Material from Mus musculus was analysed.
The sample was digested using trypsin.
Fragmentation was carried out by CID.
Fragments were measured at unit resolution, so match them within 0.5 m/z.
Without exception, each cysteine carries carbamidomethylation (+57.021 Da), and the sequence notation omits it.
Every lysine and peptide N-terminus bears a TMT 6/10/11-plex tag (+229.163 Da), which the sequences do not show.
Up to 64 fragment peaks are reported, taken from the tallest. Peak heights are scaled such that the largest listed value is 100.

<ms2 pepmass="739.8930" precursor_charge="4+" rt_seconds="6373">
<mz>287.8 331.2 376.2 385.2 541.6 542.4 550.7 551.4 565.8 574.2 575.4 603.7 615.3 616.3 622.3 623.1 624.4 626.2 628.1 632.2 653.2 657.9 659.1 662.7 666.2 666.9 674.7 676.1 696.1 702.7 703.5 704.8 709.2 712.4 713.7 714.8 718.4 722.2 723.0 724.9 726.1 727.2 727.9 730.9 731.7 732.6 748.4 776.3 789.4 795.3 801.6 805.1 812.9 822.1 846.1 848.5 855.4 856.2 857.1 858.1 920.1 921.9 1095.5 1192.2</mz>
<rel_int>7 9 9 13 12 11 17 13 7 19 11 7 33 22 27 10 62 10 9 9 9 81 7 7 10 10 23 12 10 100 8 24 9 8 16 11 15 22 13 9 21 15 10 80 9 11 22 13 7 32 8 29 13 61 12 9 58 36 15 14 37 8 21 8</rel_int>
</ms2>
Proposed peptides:
- AMALPSSGEGLAFFTFPNIDSPTK (confidence 0.99)
Elemental formula: C130[13C]8H212N28[15N]2O39S
Precursor mass error: -1.0 ppm
Neutral mass: 2955.543 Da
Residues the ladder does not order: A1-G10, L11-A12, F16-I19, P22-T23
Fragment ions: y3^2 287.8, y4^2 331.2, y1 376.2, b10^2 565.8, y3 574.2, y9^2 624.4, b12^2 657.9, b13^2 731.7, y11^2 748.4, y5 776.3, b14^2 805.1, y12^2 822.1, b15^2 855.4, b16-H2O^2 920.1, b21^2 1192.2